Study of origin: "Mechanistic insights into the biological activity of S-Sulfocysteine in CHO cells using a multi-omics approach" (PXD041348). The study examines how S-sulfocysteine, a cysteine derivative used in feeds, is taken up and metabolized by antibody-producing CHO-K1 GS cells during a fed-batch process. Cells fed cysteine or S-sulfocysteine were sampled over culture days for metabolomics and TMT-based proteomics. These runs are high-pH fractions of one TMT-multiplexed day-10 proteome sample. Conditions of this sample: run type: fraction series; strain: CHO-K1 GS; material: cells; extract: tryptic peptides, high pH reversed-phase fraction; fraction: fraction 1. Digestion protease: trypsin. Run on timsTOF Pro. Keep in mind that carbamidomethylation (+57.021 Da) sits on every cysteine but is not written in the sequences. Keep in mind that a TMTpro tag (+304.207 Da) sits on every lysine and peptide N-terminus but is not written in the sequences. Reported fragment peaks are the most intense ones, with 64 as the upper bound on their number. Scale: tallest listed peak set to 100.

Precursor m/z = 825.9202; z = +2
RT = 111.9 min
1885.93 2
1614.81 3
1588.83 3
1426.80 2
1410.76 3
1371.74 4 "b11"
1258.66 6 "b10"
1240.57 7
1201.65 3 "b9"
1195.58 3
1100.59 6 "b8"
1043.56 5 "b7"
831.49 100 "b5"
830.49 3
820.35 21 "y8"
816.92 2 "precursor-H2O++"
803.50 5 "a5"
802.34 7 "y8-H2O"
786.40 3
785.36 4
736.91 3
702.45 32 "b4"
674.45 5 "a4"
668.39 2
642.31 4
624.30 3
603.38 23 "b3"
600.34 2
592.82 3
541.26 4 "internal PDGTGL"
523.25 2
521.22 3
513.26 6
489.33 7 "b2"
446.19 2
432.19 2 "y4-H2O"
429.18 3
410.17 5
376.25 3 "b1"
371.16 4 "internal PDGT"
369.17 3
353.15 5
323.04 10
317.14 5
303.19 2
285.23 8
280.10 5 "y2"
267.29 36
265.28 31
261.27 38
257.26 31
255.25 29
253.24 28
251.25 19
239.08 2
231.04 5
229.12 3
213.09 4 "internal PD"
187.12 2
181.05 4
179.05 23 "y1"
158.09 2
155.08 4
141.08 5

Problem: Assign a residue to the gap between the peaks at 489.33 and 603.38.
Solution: Peak-to-peak difference 114.05; matches asparagine (N), residue mass 114.04.

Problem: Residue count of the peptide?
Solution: A total of 13 residues.

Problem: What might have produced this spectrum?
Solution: ALNVEPDGTGLTC
Match probability: 0.99

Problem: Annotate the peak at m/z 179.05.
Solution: What appears at m/z 179.05 is y1, namely the last residue (C), charge 1+.

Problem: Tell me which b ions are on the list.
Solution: b1, b2, b3, b4, b5, b7, b8, b9, b10 and b11.